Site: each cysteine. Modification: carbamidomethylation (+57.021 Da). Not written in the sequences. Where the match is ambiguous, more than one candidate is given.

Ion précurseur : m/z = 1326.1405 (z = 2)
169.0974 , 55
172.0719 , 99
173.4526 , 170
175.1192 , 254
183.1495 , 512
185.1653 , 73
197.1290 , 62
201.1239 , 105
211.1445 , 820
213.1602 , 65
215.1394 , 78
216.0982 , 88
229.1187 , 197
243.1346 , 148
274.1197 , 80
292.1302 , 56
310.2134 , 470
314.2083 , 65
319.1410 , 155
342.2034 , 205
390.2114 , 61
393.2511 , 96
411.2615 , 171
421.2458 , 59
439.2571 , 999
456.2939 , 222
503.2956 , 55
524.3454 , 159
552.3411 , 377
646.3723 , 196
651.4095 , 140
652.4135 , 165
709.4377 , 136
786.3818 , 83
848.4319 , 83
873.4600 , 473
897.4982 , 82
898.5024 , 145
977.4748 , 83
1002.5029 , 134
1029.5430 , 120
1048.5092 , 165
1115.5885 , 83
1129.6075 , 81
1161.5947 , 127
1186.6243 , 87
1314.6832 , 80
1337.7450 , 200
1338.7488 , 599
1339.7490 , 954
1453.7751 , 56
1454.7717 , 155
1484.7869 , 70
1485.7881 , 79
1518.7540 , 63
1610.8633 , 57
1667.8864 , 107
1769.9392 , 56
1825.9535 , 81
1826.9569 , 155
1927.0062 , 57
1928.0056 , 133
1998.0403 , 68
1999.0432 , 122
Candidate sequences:
* IESQEGLDNFDEILAESDGIMVAR [80%]
* IESQEGLNNFDEILEASDGIMVAR selected as M+1 [10%]
Measured neutral mass: 2650.266 Da
Matched peaks, taking the likeliest candidate: 175.1192: y1, 215.1394: a2, 243.1346: b2, 646.3723: y6, 848.4319: y8, 977.4748: y9, 1048.5092: y10, 1161.5947: y11, 1518.7540: y14

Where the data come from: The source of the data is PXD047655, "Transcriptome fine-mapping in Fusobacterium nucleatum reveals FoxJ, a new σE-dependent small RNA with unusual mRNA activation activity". Sample organism: Fusobacterium nucleatum subsp. nucleatum ATCC 23726. Recorded for this sample: strain: ATCC 23726; material: cells; genome: NZ_CP028109.1. Cleaved with trypsin. Measured on Orbitrap Fusion (HCD).